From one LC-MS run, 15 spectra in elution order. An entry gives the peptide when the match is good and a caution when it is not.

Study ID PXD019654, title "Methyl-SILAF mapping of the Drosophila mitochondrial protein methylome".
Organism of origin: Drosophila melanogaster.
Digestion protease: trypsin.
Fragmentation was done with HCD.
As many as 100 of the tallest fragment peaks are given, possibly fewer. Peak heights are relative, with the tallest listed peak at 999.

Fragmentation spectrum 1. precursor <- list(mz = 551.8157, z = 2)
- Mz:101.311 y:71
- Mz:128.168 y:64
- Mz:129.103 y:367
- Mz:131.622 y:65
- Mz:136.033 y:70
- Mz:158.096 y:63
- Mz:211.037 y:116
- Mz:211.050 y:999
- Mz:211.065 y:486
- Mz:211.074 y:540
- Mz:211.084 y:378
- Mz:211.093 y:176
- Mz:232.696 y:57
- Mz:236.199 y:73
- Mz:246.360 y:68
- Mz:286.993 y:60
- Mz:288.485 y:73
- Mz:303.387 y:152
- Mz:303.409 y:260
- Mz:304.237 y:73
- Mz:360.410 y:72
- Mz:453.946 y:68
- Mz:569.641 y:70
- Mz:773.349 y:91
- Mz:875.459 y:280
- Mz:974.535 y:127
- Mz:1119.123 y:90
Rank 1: unassigned
Precursor neutral mass: 1101.617 Da

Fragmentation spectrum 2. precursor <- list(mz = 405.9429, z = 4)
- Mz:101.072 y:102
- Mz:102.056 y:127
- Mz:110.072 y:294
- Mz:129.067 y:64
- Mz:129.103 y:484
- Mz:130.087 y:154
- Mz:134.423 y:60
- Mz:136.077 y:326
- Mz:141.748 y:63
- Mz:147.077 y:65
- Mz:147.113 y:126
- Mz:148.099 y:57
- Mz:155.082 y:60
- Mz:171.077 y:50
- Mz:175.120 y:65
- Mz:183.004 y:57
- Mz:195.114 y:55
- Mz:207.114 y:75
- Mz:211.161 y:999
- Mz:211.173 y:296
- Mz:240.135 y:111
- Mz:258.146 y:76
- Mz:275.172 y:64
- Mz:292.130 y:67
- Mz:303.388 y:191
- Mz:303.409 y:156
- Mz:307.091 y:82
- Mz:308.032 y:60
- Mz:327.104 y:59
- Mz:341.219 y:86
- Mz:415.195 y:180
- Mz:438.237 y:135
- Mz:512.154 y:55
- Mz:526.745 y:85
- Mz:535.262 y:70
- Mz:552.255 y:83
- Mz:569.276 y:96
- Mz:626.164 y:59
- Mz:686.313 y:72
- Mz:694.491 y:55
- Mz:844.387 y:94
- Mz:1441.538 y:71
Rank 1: REEHNEKEMYQK (0.99)
Formula: C67H105N21O24S | Precursor mass error: +3.9 ppm | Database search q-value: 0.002 | Precursor neutral mass: 1619.742 Da
Ions assigned: y1 +K (147.11), y2 +Q (275.17), y3 +Y (438.24), y4 +M (569.28), b3 +REE (415.20), b4 +H (552.26), b8^2+ (526.75), y1-H2O (129.10), y1-NH3 (130.09), y2-NH3 (258.15), Q immonium (101.07), E immonium (102.06), H immonium (110.07), Y immonium (136.08)

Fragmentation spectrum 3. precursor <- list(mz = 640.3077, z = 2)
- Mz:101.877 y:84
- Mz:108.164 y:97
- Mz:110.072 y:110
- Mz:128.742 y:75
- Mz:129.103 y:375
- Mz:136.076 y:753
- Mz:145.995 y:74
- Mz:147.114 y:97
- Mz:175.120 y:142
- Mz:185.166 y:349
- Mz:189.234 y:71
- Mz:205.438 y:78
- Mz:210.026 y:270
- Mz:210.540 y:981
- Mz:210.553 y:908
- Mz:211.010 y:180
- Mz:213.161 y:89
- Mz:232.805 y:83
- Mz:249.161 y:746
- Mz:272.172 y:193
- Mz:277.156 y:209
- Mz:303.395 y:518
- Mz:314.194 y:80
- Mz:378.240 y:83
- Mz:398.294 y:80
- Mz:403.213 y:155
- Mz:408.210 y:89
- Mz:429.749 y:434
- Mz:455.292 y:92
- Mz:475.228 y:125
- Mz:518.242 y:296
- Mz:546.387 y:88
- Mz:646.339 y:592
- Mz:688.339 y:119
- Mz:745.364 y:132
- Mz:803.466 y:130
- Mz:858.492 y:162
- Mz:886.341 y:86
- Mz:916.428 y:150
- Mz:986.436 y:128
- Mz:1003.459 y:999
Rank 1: YISGNGGGVGAGDR (0.90)
Formula: C52H82N18O20 | Precursor mass error: +4.3 ppm | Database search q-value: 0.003 | Precursor neutral mass: 1278.601 Da
Ions assigned: y1 +R (175.12), y5 (475.23), y8 +GGV (688.34), y9 +G (745.36), y11 +GN (916.43), y12 +S (1003.46), b2 +YI (277.16), y12-NH3 (986.44), a2 (249.16), Y immonium (136.08)

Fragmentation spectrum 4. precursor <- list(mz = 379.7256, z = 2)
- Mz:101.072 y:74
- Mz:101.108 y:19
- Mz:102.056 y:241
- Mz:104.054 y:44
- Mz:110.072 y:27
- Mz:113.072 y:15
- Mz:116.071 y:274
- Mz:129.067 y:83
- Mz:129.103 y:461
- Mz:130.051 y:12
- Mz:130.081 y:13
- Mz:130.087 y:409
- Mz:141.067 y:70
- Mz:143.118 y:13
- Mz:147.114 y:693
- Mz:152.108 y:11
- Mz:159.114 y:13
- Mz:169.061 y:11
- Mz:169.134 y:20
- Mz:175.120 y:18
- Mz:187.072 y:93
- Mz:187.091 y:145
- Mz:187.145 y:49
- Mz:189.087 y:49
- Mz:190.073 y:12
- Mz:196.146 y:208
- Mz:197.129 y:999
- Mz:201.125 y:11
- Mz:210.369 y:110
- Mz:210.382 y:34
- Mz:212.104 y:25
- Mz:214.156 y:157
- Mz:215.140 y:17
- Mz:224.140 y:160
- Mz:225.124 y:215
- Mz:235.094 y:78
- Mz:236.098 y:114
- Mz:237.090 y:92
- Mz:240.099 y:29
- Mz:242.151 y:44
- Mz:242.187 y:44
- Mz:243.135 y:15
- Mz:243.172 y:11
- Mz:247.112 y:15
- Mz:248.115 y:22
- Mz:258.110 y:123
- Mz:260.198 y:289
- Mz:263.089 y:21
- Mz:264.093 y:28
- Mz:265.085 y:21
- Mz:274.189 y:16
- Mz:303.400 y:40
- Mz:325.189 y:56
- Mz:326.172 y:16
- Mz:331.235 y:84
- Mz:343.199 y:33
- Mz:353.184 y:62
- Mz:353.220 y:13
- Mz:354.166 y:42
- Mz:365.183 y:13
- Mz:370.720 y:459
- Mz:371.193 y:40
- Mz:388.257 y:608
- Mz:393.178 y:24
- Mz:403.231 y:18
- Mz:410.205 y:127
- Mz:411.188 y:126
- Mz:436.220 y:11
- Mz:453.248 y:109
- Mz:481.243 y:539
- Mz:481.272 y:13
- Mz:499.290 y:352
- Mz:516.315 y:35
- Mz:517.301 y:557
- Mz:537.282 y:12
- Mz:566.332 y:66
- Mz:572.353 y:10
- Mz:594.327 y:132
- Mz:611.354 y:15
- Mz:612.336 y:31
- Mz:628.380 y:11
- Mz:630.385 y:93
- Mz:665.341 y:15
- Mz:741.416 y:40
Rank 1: QLEGALK (0.95)
Formula: C33H59N9O11 | Precursor mass error: +4.3 ppm | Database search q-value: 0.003 | Precursor neutral mass: 757.437 Da
Ions assigned: y1 +K (147.11), y2 +L (260.20), y3 +A (331.24), y4 +G (388.26), y5 +E (517.30), y6 +L (630.39), b2 +QL (242.15), b3 +E (371.19), b6 +GAL (612.34), y1-H2O (129.10), y1-NH3 (130.09), y2-H2O (242.19), y2-NH3 (243.17), y5-H2O (499.29), b2-H2O (224.14), b2-NH3 (225.12), b3-H2O (353.18), b3-NH3 (354.17), b4-H2O (410.21), b4-NH3 (411.19), b5-H2O (481.24), b6-H2O (594.33), a1 (101.07), a2 (214.16), a3 (343.20), precursor-H2O^2+ (370.72), internal GA (129.07), internal EG-H2O (169.06), internal EG (187.07), internal LE-CO (215.14), internal EGA-H2O (240.10), internal LE (243.14), internal EGA (258.11), K immonium (101.11), E immonium (102.06)

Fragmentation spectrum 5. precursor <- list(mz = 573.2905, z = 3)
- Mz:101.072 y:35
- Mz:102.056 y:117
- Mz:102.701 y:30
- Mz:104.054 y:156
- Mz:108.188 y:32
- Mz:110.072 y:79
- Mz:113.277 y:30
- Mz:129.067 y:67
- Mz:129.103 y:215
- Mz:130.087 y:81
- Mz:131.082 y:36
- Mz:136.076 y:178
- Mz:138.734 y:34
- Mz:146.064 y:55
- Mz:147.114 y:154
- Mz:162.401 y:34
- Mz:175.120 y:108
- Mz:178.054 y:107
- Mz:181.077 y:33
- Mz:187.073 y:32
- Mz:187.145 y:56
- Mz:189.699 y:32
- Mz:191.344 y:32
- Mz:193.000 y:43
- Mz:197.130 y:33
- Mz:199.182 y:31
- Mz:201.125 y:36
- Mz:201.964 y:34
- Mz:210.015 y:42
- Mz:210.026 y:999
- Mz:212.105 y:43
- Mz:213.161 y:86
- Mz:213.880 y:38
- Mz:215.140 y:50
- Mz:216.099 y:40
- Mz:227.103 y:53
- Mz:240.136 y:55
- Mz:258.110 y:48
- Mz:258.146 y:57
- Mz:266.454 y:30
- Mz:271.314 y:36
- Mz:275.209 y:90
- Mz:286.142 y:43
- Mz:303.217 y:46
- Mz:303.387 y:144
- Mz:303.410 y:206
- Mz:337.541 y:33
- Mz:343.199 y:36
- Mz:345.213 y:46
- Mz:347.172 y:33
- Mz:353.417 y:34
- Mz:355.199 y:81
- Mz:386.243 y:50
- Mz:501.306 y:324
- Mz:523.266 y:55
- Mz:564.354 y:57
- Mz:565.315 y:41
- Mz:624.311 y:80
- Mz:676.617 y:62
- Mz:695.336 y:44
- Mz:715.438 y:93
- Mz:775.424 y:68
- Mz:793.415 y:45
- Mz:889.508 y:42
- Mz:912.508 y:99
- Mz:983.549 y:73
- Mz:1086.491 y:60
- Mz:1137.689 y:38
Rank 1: not identified
Precursor neutral mass: 1716.850 Da

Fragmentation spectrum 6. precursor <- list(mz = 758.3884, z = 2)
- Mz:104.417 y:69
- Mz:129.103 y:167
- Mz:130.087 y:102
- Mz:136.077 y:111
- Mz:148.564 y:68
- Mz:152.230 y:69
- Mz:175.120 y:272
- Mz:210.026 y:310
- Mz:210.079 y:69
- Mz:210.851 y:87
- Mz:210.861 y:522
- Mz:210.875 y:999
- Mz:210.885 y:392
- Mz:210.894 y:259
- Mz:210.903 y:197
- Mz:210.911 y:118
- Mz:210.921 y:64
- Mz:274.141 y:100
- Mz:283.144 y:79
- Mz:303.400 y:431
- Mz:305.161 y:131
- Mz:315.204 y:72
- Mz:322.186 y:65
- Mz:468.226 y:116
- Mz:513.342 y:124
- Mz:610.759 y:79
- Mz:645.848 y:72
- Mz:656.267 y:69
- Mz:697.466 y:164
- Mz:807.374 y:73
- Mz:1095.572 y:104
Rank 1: no peptide assigned
Precursor neutral mass: 1514.762 Da

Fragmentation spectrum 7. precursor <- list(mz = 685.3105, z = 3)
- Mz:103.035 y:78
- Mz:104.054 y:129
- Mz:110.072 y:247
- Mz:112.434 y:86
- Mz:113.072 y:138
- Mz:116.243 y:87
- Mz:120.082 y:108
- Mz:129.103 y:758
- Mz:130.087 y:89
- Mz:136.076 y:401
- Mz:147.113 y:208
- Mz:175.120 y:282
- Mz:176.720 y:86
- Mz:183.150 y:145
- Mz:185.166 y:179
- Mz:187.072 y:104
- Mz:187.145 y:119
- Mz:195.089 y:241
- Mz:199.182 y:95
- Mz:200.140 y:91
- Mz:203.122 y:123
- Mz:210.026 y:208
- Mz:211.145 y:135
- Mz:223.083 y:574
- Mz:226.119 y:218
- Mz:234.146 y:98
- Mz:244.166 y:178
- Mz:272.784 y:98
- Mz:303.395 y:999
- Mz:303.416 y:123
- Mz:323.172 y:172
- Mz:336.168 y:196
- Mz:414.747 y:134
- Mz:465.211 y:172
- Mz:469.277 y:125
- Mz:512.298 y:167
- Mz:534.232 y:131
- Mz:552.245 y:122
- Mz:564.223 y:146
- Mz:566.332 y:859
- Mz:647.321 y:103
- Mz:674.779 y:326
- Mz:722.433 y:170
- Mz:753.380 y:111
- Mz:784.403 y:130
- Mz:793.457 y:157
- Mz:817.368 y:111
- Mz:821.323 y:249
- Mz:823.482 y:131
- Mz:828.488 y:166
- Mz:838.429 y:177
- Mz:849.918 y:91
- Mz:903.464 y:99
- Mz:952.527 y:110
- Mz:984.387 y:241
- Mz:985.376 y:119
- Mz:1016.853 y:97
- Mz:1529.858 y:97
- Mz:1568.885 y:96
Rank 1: unassigned
Precursor neutral mass: 2052.910 Da

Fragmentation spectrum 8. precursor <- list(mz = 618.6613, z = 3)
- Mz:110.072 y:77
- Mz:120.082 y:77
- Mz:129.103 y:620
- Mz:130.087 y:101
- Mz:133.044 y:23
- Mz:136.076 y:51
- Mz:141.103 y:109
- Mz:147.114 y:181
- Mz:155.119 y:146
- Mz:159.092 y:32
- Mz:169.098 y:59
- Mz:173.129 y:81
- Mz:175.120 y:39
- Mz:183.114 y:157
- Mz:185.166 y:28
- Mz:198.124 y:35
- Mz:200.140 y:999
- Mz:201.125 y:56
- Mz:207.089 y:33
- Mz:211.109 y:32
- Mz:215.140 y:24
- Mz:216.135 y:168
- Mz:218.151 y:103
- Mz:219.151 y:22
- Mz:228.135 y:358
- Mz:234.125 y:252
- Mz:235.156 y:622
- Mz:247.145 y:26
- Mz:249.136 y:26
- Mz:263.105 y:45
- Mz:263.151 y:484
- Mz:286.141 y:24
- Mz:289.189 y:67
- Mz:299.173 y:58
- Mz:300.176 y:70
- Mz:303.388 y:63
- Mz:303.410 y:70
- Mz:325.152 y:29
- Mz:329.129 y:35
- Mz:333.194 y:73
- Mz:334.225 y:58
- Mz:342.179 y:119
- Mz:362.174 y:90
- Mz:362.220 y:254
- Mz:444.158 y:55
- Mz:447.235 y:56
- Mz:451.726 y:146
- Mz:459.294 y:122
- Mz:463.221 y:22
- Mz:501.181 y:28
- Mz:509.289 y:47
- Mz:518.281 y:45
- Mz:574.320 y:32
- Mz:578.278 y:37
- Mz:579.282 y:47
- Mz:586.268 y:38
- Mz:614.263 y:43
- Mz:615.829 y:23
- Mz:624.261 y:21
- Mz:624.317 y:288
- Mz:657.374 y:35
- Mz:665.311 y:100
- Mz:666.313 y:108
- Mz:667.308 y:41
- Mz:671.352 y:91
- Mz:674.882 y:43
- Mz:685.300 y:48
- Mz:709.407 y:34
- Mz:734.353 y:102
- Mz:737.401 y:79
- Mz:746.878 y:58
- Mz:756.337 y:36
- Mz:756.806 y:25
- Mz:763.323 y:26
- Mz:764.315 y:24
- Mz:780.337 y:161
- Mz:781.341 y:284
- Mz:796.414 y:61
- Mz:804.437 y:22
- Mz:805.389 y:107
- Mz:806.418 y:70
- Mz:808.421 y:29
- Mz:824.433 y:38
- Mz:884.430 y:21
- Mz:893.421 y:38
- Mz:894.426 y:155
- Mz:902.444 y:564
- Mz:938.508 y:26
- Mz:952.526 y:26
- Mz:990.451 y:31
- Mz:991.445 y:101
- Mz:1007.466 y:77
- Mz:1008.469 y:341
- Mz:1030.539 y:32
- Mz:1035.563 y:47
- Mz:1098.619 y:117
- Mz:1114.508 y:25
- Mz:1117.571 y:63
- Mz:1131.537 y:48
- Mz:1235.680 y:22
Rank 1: unidentified
Precursor neutral mass: 1852.962 Da

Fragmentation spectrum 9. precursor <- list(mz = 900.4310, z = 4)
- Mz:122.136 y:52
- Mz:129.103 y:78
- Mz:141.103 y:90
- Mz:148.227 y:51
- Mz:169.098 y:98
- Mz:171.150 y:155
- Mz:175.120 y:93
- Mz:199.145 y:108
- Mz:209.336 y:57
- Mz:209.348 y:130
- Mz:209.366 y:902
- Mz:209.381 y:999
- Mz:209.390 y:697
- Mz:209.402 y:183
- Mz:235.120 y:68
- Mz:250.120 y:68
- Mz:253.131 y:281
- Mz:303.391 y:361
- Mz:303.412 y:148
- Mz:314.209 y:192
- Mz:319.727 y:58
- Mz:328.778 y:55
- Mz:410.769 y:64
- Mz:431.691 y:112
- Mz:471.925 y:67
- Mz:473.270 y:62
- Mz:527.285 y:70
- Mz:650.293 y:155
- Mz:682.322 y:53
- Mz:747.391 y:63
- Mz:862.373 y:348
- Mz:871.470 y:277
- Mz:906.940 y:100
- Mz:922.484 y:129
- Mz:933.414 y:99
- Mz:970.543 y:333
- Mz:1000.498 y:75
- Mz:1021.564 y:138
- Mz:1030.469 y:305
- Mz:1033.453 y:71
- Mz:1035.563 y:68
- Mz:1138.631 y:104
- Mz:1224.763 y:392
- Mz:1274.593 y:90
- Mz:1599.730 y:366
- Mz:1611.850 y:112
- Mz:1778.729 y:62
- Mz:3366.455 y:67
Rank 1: not identified
Precursor neutral mass: 3597.695 Da

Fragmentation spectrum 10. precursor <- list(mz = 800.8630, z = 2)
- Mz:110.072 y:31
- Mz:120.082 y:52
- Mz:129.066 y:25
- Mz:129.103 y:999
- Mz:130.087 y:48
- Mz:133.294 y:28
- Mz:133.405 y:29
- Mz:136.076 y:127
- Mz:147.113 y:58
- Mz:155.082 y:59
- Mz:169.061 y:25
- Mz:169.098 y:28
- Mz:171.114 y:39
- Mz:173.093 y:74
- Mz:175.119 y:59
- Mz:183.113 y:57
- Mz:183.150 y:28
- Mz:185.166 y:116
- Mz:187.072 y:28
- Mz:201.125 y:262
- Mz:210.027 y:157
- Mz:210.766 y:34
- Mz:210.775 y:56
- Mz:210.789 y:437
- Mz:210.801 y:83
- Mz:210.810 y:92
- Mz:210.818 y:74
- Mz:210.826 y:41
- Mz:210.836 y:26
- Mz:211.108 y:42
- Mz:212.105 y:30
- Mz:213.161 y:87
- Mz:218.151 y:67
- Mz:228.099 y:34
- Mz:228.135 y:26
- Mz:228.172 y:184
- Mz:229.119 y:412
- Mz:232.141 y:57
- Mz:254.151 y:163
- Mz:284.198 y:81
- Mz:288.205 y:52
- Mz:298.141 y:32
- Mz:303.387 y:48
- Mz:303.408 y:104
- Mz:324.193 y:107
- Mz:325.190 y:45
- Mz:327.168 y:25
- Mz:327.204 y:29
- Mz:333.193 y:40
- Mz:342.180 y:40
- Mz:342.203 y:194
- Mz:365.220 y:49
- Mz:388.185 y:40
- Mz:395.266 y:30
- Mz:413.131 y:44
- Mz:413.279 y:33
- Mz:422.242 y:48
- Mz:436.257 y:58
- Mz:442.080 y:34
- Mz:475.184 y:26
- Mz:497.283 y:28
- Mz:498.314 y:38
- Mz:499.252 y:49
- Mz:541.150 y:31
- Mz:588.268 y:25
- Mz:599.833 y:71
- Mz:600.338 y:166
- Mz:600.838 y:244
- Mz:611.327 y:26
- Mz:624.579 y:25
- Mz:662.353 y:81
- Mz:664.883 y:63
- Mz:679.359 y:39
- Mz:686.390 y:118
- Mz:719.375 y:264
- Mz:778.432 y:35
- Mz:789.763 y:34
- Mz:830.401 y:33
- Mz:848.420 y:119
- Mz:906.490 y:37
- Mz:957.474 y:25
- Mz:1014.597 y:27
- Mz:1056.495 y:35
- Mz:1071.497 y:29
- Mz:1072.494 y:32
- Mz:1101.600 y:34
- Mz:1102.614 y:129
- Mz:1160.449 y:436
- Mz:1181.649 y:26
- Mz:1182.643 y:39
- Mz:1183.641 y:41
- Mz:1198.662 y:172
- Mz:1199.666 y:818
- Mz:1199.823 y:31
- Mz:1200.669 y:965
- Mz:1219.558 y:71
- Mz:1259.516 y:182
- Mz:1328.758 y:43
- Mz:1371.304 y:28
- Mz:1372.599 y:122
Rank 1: no reliable match
Precursor neutral mass: 1599.711 Da

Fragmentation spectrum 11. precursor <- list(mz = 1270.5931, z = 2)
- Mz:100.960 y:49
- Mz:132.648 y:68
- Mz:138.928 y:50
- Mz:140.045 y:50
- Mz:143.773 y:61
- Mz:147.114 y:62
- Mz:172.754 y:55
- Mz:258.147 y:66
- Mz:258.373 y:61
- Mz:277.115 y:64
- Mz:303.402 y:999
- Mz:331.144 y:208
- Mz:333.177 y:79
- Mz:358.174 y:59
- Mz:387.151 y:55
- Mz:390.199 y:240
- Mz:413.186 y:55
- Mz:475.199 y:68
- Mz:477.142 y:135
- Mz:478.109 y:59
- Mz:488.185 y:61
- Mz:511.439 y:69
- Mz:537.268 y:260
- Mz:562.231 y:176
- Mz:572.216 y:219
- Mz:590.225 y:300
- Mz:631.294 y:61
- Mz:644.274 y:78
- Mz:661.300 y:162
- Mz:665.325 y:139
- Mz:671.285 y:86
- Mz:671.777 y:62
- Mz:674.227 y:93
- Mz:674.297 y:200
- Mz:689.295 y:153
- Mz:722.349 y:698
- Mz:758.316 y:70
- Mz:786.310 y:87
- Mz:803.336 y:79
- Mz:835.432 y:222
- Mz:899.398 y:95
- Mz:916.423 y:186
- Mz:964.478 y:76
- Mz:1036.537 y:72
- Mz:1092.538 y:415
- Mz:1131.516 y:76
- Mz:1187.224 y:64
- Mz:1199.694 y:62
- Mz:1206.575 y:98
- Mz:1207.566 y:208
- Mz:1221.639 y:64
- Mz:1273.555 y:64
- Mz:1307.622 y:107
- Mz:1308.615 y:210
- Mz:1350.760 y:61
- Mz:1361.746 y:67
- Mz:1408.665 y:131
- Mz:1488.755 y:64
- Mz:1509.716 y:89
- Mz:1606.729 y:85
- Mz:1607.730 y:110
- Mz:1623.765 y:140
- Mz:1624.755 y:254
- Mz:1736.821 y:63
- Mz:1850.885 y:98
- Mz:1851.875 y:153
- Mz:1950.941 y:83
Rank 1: no peptide assigned
Precursor neutral mass: 2539.172 Da

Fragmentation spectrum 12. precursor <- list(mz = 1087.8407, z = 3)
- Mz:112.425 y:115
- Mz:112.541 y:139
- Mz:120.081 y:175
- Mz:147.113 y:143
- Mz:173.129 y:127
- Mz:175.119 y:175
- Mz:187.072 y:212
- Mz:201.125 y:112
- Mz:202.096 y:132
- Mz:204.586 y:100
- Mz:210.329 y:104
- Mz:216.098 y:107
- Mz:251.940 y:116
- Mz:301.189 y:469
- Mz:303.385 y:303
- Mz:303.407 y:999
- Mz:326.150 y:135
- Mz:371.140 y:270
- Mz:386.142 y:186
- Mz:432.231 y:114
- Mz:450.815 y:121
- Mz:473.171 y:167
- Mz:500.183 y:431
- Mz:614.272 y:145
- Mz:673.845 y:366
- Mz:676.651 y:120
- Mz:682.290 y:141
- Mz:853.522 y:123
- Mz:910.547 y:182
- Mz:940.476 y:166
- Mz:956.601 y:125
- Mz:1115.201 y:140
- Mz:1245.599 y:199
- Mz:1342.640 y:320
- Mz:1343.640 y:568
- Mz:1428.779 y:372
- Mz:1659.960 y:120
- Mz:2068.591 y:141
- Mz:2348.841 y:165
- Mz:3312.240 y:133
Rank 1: unassigned
Precursor neutral mass: 3260.500 Da

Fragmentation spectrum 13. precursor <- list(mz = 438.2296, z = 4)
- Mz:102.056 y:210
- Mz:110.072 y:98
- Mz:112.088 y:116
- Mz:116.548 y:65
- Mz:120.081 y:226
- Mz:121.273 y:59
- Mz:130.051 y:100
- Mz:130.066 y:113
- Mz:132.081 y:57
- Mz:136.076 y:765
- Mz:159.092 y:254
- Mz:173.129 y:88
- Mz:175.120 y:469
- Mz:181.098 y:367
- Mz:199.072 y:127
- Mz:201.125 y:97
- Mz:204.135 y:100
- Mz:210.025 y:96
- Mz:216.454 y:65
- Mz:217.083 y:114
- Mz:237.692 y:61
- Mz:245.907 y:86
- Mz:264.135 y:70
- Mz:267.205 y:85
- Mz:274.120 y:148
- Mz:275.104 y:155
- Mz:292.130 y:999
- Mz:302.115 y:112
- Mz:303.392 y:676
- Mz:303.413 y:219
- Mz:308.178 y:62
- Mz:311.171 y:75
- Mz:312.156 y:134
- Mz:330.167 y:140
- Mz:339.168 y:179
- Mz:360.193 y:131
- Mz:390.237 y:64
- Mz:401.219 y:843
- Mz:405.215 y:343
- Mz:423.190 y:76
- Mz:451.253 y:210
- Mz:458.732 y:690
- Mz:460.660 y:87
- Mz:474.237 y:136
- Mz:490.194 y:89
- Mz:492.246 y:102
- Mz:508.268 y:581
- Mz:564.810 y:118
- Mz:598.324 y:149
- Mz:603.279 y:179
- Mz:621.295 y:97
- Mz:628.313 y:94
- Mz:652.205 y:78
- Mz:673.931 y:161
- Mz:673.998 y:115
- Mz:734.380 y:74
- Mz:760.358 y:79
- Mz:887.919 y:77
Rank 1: unassigned
Precursor neutral mass: 1748.889 Da

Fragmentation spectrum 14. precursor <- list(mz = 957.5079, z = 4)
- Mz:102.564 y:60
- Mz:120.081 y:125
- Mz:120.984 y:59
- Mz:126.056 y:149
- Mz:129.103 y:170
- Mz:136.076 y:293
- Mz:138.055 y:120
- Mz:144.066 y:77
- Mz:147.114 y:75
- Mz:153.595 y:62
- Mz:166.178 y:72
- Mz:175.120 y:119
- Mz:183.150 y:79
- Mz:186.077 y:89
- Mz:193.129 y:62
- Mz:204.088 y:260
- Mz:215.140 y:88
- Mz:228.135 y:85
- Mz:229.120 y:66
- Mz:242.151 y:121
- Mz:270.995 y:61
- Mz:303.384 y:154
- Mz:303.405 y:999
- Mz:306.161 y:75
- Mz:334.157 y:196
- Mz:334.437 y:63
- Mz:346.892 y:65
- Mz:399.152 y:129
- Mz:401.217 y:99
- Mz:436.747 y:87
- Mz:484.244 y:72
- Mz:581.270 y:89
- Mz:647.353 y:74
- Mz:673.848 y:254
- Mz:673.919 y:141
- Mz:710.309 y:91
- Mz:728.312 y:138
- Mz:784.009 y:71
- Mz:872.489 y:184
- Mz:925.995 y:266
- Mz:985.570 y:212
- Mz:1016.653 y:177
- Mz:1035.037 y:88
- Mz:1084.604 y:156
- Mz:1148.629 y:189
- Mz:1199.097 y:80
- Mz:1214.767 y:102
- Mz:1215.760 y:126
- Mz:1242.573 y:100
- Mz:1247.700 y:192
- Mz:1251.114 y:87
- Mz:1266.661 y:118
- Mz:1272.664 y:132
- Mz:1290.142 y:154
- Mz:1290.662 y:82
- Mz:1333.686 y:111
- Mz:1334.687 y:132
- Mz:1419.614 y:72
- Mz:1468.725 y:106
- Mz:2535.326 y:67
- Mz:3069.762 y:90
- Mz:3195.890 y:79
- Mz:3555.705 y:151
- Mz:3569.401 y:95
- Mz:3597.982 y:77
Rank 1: no reliable match
Precursor neutral mass: 3826.002 Da

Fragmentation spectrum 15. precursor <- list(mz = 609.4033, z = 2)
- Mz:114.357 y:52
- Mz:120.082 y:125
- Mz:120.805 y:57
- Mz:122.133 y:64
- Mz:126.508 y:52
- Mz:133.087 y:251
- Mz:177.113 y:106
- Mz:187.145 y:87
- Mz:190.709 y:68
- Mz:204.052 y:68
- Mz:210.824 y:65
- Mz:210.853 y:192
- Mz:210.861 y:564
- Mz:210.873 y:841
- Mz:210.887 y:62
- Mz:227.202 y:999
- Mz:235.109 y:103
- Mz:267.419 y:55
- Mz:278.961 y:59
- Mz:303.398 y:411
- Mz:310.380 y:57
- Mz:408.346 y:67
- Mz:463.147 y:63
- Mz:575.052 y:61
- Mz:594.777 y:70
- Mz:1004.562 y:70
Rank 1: unknown
Precursor neutral mass: 1216.792 Da